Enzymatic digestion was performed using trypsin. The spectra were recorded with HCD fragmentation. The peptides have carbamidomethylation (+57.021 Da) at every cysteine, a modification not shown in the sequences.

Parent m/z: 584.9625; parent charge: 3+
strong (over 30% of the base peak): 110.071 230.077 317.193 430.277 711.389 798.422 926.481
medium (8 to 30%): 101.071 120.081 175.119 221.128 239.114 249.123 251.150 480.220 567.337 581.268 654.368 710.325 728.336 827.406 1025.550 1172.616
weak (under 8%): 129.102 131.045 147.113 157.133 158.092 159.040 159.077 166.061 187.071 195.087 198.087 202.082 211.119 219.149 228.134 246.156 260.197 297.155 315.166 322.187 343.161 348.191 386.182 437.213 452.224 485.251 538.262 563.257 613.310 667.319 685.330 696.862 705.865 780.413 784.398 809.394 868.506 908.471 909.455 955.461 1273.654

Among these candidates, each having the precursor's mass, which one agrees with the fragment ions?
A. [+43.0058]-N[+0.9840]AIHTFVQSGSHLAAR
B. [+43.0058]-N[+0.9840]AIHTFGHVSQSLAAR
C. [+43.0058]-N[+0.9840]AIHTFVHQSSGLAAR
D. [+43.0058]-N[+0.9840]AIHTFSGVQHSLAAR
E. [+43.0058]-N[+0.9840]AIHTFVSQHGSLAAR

A, i.e. [+43.0058]-N[+0.9840]AIHTFVQSGSHLAAR.

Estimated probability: 99%
Peak assignments:
y1: 175.12
y2: 246.16
y3: 317.19
y4: 430.28
y5: 567.34
y6: 654.37
y7: 711.39
y8: 798.42
y9: 926.48
y10: 1025.55
y11: 1172.62
y12: 1273.65
y13^2+: 705.87
b1: 159.04
b2: 230.08
b3: 343.16
b4: 480.22
b5: 581.27
b6: 728.34
b7: 827.41
b8: 955.46
y1-NH3: 158.09
y8-H2O: 780.41
y9-H2O: 908.47
y9-NH3: 909.46
y13-H2O^2+: 696.86
b5-H2O: 563.26
b6-H2O: 710.33
b7-H2O: 809.39
a1: 131.05
a2: 202.08
a3: 315.17
a4: 452.22
internal HT-CO: 211.12
internal TF-CO: 221.13
internal VQ: 228.13
internal HT: 239.11
internal TF: 249.12
internal IH: 251.15
internal AIH: 322.19
internal TFV: 348.19
internal HTF: 386.18
internal HTFV: 485.25
Imm-Q: 101.07
Imm-H: 110.07
Imm-F: 120.08